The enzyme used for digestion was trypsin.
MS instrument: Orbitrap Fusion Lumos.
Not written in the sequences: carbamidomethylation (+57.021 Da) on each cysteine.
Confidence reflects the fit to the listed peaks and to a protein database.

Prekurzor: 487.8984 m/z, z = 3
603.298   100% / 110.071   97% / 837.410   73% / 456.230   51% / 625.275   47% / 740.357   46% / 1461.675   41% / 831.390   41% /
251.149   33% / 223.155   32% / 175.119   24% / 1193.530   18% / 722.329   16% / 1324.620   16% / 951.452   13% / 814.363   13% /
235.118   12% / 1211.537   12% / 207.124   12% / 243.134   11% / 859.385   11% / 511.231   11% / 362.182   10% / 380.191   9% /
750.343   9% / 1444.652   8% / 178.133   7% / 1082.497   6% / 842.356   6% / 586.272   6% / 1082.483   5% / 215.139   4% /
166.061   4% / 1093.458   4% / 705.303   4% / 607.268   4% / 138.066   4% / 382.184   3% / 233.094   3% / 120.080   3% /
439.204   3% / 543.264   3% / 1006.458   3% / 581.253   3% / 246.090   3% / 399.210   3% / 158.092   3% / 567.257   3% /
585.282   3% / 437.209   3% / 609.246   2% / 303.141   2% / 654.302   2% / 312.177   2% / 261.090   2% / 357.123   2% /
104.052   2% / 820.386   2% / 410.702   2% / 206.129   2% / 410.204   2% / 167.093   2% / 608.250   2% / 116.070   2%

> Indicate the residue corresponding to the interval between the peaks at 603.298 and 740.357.
Peak-to-peak difference 137.059; matches histidine (H), residue mass 137.059.

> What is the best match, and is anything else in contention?
HLEMNPHFGSHR
Conf.: almost certain

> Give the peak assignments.
104.052  immonium M
110.071  immonium H
120.080  immonium F
158.092  y1-NH3
175.119  y1
207.124  internal PH-CO
215.139  internal LE-CO
223.155  a2
233.094  internal EM-CO
235.118  internal PH
243.134  internal LE
246.090  internal MN
251.149  b2
261.090  internal EM
312.177  y2
362.182  b3-H2O
380.191  b3
382.184  y3-NH3
399.210  y3
410.204  y7-H2O^2+
410.702  y7-H2O^2+ isotope
439.204  y4-NH3
456.230  y4
511.231  b4
585.282  y5-H2O
586.272  y5-NH3
603.298  y5
607.268  b5-H2O
608.250  b5-NH3
625.275  b5
654.302  y11-NH3^2+
705.303  b6-NH3
722.329  b6
740.357  y6
820.386  y7-NH3
831.390  a7
837.410  y7
842.356  b7-NH3
859.385  b7
951.452  y8
1006.458  b8
1082.497  y9
1193.530  y10-H2O
1211.537  y10
1324.620  y11
1461.675  parent

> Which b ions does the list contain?
b2, b3, b4, b5, b6, b7 and b8.

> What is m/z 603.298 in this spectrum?
The peak at m/z 603.298 is assigned to y5, which represents the last 5 residues (FGSHR), charge 1+.

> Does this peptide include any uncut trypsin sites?
None.